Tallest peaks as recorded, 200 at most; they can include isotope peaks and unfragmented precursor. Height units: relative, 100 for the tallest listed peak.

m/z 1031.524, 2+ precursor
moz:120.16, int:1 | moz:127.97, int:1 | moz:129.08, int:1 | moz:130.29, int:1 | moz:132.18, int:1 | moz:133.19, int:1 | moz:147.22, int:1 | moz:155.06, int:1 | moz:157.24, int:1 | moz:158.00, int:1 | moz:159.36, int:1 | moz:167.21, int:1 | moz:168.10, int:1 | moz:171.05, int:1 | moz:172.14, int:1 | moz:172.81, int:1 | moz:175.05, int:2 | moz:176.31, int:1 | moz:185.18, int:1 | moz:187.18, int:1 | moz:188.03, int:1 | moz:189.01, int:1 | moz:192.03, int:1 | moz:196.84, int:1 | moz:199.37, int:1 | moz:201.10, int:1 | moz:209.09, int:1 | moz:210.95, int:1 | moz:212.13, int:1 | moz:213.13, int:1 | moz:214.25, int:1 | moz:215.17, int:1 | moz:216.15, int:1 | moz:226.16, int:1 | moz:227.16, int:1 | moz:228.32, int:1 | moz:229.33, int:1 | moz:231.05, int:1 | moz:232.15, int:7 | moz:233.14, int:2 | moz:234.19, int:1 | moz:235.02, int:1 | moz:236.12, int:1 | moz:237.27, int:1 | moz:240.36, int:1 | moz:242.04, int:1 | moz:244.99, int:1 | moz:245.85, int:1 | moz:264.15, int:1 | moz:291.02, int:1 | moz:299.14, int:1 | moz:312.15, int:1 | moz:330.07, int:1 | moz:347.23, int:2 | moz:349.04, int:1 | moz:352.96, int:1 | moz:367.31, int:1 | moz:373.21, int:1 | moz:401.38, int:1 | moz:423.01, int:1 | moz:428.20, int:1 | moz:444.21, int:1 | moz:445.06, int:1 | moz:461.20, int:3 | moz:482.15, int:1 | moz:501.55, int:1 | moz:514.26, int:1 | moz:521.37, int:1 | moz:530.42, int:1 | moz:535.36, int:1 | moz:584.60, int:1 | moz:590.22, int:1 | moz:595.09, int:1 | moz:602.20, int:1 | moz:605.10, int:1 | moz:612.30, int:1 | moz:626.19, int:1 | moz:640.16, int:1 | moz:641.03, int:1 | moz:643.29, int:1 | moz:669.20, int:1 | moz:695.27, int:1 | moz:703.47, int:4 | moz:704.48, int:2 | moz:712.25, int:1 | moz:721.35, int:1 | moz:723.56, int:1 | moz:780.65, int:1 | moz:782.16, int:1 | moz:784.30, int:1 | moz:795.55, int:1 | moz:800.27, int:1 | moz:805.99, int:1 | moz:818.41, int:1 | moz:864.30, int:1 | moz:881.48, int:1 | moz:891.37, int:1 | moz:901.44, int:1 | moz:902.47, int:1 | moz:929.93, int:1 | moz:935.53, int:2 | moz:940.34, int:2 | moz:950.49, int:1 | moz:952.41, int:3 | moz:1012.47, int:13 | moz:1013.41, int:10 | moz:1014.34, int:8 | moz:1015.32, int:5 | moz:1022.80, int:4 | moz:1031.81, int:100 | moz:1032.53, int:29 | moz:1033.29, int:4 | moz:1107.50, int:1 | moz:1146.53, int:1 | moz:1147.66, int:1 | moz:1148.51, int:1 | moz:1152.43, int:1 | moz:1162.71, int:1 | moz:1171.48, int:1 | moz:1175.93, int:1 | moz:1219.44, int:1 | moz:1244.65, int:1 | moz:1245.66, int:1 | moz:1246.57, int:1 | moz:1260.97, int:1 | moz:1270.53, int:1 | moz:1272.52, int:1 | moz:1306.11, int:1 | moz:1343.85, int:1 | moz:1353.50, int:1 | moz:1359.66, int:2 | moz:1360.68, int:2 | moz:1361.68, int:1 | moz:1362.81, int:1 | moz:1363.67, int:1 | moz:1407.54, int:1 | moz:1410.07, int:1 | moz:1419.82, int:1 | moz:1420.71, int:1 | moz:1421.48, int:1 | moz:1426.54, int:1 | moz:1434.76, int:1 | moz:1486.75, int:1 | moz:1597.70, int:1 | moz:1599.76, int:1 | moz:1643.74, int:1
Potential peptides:
1. STQLGREETLEDTGAVLSR [0.90]
Modifications: none; Intensity explained: 8%; Stretches of unproven order: S1-R6, T9-E11, T13-S18
Assigned peaks: 158.00 -> y1-NH3 | 171.05 -> b2-H2O | 175.05 -> y1 | 299.14 -> b3-H2O | 643.29 -> b6 | 703.47 -> y7 | 704.48 -> y7 13C | 818.41 -> y8 | 901.44 -> b8 | 935.53 -> b18-H2O^2 | 1022.80 -> prec-H2O^2 | 1244.65 -> b11 | 1245.66 -> b11 13C | 1359.66 -> b12 | 1419.82 -> y13 | 1420.71 -> y13 13C

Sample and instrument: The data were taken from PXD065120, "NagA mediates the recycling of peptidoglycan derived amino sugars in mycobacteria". In terms of species, the sample is from Mycolicibacterium smegmatis. Sample details: material: whole cells; medium: Middlebrook 7H9; time: mid-exponential phase (OD600 0.8); genotype: nagA deletion mutant. Enzymatic digestion was performed using trypsin. Data were collected on Orbitrap Fusion. Fragments were measured at unit resolution, so match them within 0.5 m/z.